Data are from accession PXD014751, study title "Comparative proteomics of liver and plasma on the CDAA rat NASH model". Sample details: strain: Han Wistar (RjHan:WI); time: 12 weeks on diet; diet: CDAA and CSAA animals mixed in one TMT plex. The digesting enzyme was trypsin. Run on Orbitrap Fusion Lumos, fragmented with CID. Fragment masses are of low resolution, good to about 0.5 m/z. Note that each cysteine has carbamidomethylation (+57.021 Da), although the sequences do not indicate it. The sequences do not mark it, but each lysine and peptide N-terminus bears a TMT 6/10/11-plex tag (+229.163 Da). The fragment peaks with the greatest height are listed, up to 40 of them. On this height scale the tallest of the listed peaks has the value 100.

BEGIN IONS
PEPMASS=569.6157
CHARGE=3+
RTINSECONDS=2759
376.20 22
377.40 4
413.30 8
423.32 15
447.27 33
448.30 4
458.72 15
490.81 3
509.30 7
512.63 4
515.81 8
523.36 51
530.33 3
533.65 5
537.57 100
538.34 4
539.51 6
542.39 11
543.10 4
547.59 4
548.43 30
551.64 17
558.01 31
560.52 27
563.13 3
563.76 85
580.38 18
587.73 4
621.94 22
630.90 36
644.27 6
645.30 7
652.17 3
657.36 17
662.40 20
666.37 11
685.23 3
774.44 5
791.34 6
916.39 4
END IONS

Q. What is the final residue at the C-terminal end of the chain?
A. K = lysine.

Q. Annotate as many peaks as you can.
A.
563.76 precursor-H2O^3
523.36 b7^2
630.90 b9^2
447.27 y2
548.43 y3
376.20 y1
621.94 b9-H2O^2
662.40 y4
580.38 b8^2
657.36 b10-H2O^2 or a4
458.72 b6^2
423.32 b5^2
666.37 b10^2
645.30 y4-NH3
791.34 y5
644.27 y4-H2O
774.44 y5-NH3
377.40 y1 isotope
448.30 y2 isotope
916.39 b6
530.33 y3-H2O
685.23 b4

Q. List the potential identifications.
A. HM[Oxidation]GNCAENTAK
Assignment confidence: confident